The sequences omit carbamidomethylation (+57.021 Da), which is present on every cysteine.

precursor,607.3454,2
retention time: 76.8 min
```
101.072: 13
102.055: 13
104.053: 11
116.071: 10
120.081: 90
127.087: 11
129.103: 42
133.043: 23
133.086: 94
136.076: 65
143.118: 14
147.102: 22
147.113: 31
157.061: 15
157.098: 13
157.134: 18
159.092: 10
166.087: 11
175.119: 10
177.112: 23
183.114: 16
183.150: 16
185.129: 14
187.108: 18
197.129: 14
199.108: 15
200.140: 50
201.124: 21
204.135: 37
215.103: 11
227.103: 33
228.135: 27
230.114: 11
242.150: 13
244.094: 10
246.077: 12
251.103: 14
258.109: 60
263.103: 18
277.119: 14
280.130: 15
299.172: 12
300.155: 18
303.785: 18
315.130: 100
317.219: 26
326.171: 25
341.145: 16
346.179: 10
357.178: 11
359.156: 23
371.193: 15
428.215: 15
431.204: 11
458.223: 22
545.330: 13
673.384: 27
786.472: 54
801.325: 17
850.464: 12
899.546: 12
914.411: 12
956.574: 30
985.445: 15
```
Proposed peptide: (+43.01)-DVGLLQEVLGK
ID confidence: medium
Precursor neutral mass: 1212.676 Da
What each peak is: 101.072 imm Q, 102.055 imm E, 129.103 y1-H2O, 147.113 y1, 187.108 y2-NH3, 204.135 y2, 230.114 a2, 258.109 b2, 315.130 b3, 317.219 y3, 357.178 internal-QEV, 371.193 internal-LQE, 428.215 b4, 545.330 y5, 673.384 y6, 786.472 y7, 956.574 y9

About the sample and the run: Organism: Actinia fragacea. Conditions of this sample: extract: SDT buffer protein extract, trypsin digest. Proteolytic enzyme: trypsin. Instrument: Q Exactive HF, HCD.